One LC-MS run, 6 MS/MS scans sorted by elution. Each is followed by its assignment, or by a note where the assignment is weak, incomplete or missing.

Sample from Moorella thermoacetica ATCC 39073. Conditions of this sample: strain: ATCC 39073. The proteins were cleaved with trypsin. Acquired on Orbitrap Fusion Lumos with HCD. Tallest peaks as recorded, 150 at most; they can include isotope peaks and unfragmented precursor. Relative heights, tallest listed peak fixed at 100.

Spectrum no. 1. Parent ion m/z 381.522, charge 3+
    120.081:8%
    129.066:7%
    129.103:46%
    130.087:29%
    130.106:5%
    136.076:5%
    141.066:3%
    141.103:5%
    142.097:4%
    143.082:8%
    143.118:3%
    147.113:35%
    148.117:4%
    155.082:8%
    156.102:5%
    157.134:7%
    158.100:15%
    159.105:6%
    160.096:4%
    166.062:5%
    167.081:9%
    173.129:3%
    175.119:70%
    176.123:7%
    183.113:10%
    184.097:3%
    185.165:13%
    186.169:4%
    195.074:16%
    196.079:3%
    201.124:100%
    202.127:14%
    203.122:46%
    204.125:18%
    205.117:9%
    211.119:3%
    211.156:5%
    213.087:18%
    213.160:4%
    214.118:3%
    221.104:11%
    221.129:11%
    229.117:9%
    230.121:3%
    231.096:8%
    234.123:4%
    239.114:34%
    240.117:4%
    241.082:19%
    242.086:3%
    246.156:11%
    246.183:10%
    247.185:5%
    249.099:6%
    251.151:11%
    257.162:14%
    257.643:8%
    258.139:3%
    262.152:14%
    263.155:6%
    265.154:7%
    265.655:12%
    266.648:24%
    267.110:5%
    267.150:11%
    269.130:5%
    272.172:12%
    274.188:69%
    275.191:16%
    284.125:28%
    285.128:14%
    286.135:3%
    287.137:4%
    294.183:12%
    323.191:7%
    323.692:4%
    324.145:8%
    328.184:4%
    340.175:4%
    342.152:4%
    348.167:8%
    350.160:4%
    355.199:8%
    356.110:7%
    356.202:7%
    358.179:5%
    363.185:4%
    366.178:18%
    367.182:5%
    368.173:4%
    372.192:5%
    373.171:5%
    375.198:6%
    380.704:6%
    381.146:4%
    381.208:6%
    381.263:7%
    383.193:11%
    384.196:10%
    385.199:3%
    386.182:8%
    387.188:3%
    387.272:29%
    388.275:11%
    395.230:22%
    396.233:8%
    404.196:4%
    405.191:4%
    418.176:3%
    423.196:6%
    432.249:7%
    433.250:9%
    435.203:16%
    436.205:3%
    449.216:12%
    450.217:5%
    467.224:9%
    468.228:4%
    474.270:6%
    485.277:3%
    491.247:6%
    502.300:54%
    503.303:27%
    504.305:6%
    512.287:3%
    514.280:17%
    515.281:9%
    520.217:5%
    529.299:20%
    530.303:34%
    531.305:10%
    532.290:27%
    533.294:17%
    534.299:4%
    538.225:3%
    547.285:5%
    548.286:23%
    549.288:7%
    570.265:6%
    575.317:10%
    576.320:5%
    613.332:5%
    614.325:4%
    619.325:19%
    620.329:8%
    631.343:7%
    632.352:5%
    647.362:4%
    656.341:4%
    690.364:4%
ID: EHGVDLTQDK via the M+1 peak
Posterior probability: 45%
Matched peaks:
m/z 129.103: y1-H2O
m/z 130.087: y1-NH3
m/z 130.106: y1-H2O isotope
m/z 147.113: y1
m/z 148.117: y1 isotope
m/z 239.114: a2
m/z 240.117: a2 isotope
m/z 249.099: b2-H2O
m/z 267.110: b2
m/z 372.192: y3-H2O
m/z 373.171: y3-NH3
m/z 405.191: b4-H2O
m/z 423.196: b4
m/z 491.247: y4
m/z 520.217: b5-H2O
m/z 538.225: b5

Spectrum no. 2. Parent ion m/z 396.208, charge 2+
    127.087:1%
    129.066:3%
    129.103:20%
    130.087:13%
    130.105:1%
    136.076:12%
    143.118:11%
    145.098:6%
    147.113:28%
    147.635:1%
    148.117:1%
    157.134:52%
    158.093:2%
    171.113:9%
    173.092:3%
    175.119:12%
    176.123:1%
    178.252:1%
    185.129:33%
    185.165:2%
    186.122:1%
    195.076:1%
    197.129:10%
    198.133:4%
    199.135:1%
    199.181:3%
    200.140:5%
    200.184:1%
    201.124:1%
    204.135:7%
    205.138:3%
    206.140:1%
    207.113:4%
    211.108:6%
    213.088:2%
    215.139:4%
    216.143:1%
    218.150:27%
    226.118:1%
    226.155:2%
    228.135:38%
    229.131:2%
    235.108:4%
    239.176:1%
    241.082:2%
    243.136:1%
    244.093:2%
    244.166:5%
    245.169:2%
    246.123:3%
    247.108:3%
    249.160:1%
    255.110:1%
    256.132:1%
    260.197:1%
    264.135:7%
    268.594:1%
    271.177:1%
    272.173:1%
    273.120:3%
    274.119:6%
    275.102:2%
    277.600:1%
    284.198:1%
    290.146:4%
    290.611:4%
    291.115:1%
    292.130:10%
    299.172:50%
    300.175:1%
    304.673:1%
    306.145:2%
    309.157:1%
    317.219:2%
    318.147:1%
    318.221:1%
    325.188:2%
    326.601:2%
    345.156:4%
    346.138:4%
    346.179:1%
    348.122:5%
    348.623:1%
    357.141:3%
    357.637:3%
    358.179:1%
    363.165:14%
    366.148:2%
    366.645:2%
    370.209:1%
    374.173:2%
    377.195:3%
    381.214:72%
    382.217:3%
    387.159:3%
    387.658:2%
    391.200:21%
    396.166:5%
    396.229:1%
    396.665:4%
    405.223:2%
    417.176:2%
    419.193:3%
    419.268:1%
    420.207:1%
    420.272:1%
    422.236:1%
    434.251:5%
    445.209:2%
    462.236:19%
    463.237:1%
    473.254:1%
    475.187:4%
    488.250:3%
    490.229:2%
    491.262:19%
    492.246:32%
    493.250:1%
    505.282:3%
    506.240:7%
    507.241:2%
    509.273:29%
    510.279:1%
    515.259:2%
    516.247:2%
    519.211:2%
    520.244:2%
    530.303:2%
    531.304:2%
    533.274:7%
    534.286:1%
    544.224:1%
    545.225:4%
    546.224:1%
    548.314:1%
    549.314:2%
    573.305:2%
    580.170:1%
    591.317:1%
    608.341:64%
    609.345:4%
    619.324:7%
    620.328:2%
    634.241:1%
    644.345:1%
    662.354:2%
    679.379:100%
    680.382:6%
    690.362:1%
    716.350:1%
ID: TAIEMAR
Posterior probability: 30%
Other candidates: KAAEESR via the M+1 peak 20%
Different peptides fit this precursor.
Matched peaks (best match):
m/z 145.098: a2
m/z 158.093: y1-NH3
m/z 173.092: b2
m/z 175.119: y1
m/z 176.123: y1 isotope
m/z 229.131: y2-NH3
m/z 377.195: y3
m/z 506.240: y4
m/z 507.241: y4 isotope
m/z 619.324: y5
m/z 620.328: y5 isotope
m/z 690.362: y6

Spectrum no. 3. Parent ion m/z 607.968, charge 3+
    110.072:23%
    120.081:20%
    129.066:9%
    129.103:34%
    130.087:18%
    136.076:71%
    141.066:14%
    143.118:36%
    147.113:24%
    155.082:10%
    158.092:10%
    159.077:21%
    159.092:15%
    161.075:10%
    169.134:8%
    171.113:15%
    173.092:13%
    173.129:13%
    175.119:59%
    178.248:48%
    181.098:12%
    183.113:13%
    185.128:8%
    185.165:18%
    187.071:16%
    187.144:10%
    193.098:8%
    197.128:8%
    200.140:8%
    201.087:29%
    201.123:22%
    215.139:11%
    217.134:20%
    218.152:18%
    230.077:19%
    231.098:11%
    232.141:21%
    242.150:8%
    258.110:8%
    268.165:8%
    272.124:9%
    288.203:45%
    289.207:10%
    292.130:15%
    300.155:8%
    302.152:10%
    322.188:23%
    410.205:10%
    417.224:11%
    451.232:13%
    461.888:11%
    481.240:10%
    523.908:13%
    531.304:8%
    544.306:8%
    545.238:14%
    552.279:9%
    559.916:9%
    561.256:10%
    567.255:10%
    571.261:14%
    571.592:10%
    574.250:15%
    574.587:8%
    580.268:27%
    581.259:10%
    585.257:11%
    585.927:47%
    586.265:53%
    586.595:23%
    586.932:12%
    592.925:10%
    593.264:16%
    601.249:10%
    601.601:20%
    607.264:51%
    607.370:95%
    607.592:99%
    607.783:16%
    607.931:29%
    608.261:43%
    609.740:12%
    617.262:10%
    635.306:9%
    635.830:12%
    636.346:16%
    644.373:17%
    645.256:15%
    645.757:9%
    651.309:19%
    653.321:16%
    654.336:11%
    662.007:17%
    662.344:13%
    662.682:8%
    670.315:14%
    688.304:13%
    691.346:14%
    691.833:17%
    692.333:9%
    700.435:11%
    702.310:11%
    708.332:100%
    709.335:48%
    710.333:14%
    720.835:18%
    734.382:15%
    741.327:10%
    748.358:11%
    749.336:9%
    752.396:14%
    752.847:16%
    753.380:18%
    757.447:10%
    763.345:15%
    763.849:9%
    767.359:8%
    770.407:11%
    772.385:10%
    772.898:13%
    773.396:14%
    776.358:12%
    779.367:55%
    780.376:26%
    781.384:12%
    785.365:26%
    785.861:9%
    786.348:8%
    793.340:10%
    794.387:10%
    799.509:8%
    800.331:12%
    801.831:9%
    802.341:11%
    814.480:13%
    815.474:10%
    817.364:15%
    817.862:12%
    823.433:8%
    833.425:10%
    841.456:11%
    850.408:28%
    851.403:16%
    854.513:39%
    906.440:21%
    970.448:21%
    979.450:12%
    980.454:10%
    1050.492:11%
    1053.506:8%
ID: EGLQAATVAEAAGAEEFR via the M+2 peak
Posterior probability: 99%
Matched peaks:
m/z 120.081: F immonium
m/z 158.092: y1-NH3
m/z 159.077: a2
m/z 175.119: y1
m/z 187.071: b2
m/z 258.110: internal-GAE
m/z 272.124: internal-AEA
m/z 300.155: b3
m/z 322.188: y2
m/z 410.205: b4-H2O
m/z 451.232: y3
m/z 481.240: b5-H2O
m/z 552.279: b6-H2O
m/z 580.268: y4
m/z 651.309: y5
m/z 653.321: b7-H2O
m/z 708.332: y6
m/z 709.335: y6 isotope
m/z 710.333: y6 2nd isotope
m/z 752.396: b8-H2O
m/z 753.380: b8-NH3
m/z 770.407: b8
m/z 779.367: y7
m/z 780.376: y7 isotope
m/z 781.384: y7 2nd isotope
m/z 823.433: b9-H2O
m/z 841.456: b9
m/z 850.408: y8
m/z 979.450: y9
m/z 980.454: y9 isotope
m/z 1050.492: y10

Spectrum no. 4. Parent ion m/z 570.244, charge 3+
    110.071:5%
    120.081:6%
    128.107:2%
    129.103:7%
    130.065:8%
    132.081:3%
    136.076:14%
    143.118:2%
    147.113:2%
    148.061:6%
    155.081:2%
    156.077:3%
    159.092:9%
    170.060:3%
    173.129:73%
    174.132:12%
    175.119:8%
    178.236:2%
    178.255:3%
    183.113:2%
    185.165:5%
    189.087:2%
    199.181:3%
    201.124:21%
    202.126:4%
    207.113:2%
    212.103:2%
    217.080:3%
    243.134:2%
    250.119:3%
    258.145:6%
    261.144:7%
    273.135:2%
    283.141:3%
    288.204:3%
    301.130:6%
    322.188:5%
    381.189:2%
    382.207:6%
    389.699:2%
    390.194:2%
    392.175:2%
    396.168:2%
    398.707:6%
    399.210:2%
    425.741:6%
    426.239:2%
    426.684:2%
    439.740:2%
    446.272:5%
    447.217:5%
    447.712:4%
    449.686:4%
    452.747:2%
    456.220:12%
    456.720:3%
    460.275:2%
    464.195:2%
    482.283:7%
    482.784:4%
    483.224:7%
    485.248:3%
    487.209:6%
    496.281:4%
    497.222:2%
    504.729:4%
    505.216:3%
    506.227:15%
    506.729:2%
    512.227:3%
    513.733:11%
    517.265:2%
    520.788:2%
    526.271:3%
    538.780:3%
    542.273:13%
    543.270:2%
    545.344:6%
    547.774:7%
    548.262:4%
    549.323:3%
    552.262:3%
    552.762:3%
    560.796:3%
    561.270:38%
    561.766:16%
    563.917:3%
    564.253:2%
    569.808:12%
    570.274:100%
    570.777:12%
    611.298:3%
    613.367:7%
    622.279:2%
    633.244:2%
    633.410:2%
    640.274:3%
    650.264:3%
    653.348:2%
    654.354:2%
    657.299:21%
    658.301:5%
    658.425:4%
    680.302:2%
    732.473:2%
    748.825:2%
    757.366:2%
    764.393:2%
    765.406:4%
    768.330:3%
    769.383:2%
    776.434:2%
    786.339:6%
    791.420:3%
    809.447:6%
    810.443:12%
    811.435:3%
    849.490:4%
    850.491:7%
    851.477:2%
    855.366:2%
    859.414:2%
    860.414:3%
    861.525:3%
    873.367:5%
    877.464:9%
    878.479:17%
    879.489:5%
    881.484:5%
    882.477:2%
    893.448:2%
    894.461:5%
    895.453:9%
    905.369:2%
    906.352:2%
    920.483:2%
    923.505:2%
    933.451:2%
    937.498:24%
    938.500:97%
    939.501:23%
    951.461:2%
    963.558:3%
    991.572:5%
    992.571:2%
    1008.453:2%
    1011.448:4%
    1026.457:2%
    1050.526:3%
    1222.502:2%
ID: WYHYWSEN[+0.9840]GYFR
Posterior probability: 90%
Matched peaks:
m/z 110.071: H immonium
m/z 120.081: F immonium
m/z 136.076: Y immonium
m/z 159.092: W immonium
m/z 175.119: y1
m/z 322.188: y2
m/z 485.248: y3
m/z 487.209: b3
m/z 542.273: y4
m/z 622.279: a4
m/z 640.274: y5-NH3
m/z 650.264: b4
m/z 657.299: y5
m/z 658.301: y5 isotope
m/z 680.302: y10(2+)
m/z 768.330: y6-H2O
m/z 786.339: y6
m/z 855.366: y7-H2O
m/z 873.367: y7
m/z 905.369: b6-H2O
m/z 1222.502: y9

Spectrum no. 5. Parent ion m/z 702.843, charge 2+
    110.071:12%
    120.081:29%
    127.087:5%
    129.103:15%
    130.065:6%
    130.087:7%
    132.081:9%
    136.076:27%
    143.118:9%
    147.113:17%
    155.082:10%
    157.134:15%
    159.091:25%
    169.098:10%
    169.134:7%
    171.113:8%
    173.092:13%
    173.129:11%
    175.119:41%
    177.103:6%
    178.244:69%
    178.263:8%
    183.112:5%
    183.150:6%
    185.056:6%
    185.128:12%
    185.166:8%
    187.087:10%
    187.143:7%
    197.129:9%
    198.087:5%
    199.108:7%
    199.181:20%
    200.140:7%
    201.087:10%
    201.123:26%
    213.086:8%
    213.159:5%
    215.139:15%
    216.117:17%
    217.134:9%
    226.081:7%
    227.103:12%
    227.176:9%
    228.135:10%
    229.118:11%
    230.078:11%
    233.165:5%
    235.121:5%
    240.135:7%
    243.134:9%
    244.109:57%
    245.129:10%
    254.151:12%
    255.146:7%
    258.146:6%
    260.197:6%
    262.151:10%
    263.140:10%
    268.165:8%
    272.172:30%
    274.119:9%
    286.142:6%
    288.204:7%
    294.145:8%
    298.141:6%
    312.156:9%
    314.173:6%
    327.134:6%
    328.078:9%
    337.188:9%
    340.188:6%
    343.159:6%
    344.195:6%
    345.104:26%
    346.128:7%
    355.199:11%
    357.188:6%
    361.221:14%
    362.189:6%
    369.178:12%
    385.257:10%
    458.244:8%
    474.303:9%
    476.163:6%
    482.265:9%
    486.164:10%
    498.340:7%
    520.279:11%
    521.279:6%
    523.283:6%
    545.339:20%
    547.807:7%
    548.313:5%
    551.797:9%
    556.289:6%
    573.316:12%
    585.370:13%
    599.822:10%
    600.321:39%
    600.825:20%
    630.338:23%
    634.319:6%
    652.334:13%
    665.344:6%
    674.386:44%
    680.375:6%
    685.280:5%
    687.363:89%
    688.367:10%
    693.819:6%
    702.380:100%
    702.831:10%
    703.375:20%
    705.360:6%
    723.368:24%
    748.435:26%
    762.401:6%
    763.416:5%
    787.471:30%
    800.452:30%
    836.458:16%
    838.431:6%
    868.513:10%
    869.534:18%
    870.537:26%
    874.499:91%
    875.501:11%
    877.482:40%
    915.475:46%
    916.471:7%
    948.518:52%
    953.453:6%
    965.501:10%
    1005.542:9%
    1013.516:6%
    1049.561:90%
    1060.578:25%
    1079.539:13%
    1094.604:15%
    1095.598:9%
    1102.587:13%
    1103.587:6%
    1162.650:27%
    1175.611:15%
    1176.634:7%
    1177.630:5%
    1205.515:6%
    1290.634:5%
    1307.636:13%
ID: NN[+0.9840]DWSIEAIVSR
Posterior probability: 75%
Other candidates: N[+0.9840]NDWSIEAIVSR 25%
Same sequence; the site is what is uncertain.
Matched peaks (best match):
m/z 159.091: W immonium
m/z 175.119: y1
m/z 230.078: b2
m/z 245.129: y2-NH3
m/z 262.151: y2
m/z 314.173: internal-IEA
m/z 328.078: b3-NH3
m/z 344.195: y3-NH3
m/z 345.104: b3
m/z 361.221: y3
m/z 474.303: y4
m/z 545.339: y5
m/z 674.386: y6
m/z 787.471: y7
m/z 874.499: y8
m/z 875.501: y8 isotope
m/z 1060.578: y9
m/z 1175.611: y10
m/z 1290.634: y11

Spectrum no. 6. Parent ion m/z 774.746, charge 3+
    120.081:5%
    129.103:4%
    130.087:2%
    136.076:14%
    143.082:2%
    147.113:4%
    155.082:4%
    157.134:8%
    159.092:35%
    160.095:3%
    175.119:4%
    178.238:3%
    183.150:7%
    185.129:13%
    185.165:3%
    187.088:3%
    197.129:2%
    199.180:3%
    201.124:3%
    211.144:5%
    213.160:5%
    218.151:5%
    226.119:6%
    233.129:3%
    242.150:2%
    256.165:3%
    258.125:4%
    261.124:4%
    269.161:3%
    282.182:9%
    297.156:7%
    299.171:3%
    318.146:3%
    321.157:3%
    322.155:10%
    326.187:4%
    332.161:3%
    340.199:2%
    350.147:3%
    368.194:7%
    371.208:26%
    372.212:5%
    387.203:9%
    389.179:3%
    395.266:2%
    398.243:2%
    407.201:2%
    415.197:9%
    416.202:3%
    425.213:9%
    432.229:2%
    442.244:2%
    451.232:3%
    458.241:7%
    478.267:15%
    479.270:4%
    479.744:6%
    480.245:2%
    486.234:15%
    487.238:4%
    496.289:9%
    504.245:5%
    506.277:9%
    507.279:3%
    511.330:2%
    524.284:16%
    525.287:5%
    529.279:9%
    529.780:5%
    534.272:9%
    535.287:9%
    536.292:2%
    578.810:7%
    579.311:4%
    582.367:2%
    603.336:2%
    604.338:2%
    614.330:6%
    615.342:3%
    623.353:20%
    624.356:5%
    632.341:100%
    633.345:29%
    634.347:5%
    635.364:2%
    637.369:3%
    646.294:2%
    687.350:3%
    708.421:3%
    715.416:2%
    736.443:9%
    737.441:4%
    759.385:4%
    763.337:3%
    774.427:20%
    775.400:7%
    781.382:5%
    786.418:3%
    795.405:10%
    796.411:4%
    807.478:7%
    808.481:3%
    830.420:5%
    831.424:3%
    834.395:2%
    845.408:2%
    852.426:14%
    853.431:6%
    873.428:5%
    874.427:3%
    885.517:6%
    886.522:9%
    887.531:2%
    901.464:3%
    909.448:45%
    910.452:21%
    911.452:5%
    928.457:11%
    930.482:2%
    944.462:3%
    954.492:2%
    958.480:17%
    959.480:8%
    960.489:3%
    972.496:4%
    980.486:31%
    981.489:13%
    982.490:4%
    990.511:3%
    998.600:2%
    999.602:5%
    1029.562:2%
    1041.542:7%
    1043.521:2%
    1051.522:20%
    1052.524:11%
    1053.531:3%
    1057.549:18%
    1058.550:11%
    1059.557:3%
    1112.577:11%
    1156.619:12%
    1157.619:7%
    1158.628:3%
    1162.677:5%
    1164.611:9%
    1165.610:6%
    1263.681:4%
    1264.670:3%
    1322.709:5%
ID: IAWYPGAAAGVVLAAGGYPGPYAK via the M+2 peak
Posterior probability: 99%
Matched peaks:
m/z 129.103: y1-H2O
m/z 130.087: y1-NH3
m/z 136.076: Y immonium
m/z 143.082: internal-AA
m/z 147.113: y1
m/z 155.082: internal-PG
m/z 157.134: a2
m/z 159.092: W immonium
m/z 160.095: W immonium isotope
m/z 185.129: b2
m/z 185.165: internal-VL-CO
m/z 201.124: y2-NH3
m/z 213.160: internal-VL
m/z 218.151: y2
m/z 226.119: internal-PGA
m/z 233.129: internal-YP-CO
m/z 256.165: internal-GVV
m/z 258.125: internal-AW
m/z 261.124: internal-YP
m/z 297.156: internal-PGAA
m/z 299.171: internal-AAGV
m/z 318.146: internal-YPG
m/z 332.161: internal-PYA
m/z 368.194: internal-PGAAA
m/z 371.208: b3
m/z 372.212: b3 isotope
m/z 415.197: internal-YPGP
m/z 416.202: internal-YPGP isotope
m/z 425.213: internal-PGAAAG
m/z 478.267: y4
m/z 479.270: y4 isotope
m/z 486.234: internal-PGPYA
m/z 487.238: internal-PGPYA isotope
m/z 506.277: a4
m/z 507.279: a4 isotope
m/z 534.272: b4
m/z 535.287: y5
m/z 536.292: y5 isotope
m/z 632.341: y6
m/z 633.345: y6 isotope
m/z 634.347: y6 2nd isotope
m/z 759.385: b7
m/z 795.405: y7
m/z 796.411: y7 isotope
m/z 830.420: b8
m/z 831.424: b8 isotope
m/z 852.426: y8
m/z 853.431: y8 isotope
m/z 901.464: b9
m/z 909.448: y9
m/z 910.452: y9 isotope
m/z 911.452: y9 2nd isotope
m/z 930.482: a10
m/z 958.480: b10
m/z 959.480: b10 isotope
m/z 960.489: b10 2nd isotope
m/z 980.486: y10
m/z 981.489: y10 isotope
m/z 982.490: y10 2nd isotope
m/z 1051.522: y11
m/z 1052.524: y11 isotope
m/z 1053.531: y11 2nd isotope
m/z 1057.549: b11
m/z 1058.550: b11 isotope
m/z 1059.557: b11 2nd isotope
m/z 1156.619: b12
m/z 1157.619: b12 isotope
m/z 1158.628: b12 2nd isotope
m/z 1164.611: y12
m/z 1165.610: y12 isotope
m/z 1263.681: y13